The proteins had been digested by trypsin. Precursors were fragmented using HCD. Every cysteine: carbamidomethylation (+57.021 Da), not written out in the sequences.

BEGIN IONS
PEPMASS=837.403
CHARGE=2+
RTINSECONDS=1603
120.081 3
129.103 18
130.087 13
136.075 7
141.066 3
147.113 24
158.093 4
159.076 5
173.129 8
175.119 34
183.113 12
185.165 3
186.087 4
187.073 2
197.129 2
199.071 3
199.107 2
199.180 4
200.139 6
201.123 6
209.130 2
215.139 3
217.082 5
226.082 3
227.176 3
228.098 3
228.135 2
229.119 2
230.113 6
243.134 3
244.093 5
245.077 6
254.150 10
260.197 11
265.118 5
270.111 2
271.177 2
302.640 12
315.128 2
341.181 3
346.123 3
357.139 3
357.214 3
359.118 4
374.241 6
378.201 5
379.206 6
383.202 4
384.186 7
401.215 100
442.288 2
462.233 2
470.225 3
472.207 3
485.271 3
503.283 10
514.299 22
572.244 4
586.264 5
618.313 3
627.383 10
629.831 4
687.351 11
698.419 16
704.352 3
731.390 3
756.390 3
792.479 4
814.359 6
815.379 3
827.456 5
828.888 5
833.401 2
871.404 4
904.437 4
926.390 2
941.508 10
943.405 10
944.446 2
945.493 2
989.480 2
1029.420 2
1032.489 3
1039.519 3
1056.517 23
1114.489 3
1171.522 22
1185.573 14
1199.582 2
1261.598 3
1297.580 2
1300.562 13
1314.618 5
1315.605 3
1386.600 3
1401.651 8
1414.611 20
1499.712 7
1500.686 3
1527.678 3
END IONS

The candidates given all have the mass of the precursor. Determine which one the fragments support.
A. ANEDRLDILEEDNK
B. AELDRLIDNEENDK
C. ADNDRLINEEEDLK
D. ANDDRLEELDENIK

Choice D (ANDDRLEELDENIK).

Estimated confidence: 99%
Fragment ions:
m/z 147.113: y1
m/z 1171.522: b10
m/z 1414.611: b12
m/z 129.103: y1-H2O
m/z 130.087: y1-NH3
m/z 1300.562: b11
m/z 687.351: y11^2+
m/z 260.197: y2
m/z 503.283: y4
m/z 943.405: b8
m/z 814.359: b7
m/z 374.241: y3
m/z 586.264: b10^2+
m/z 828.888: prec-NH3^2+
m/z 359.118: int(DEN)
m/z 572.244: b5
m/z 629.831: y10^2+
m/z 186.087: b2
m/z 158.093: a2
m/z 618.313: y5
m/z 1527.678: b13
m/z 472.207: b8^2+
m/z 357.214: y3-NH3
m/z 485.271: y4-H2O
m/z 731.390: y6
m/z 926.390: b8-NH3
m/z 989.480: y8